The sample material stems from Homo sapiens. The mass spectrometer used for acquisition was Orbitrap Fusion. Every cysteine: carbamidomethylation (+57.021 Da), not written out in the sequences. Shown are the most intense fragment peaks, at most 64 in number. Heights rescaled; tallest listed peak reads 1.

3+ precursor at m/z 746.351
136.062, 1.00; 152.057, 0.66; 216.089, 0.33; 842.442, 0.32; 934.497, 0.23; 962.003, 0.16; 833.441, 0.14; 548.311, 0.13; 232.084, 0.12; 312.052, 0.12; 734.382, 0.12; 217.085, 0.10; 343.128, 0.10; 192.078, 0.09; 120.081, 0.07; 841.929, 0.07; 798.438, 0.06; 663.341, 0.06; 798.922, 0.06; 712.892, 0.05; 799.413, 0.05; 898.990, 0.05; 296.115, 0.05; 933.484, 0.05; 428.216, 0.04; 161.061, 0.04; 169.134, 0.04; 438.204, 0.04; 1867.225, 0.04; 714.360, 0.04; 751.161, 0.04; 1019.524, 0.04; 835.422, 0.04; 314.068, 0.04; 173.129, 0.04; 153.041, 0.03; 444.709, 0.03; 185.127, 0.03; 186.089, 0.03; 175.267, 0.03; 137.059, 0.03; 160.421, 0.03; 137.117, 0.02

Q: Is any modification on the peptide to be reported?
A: Yes. Present: phosphorylation on S4, a heavy SILAC label on R9 and a heavy SILAC label on R20.

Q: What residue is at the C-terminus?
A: Arginine, symbol R.

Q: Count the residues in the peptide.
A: It has 20 residues.

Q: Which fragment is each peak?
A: 185.127 y1; 217.085 b2; 343.128 b4-H3PO4; 548.311 y4; 663.341 y5; 712.892 y12++; 734.382 y6; 798.922 y14++; 799.413 y14++ iso1; 833.441 y7; 842.442 y15++; 898.990 y16++; 933.484 y17-H3PO4++; 934.497 y8; 962.003 y18-H3PO4++; 1019.524 y19-H3PO4++

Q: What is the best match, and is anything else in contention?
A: TDGS(+79.97)ISGDR(+10.01)QPVTVADYISR(+10.01), near certain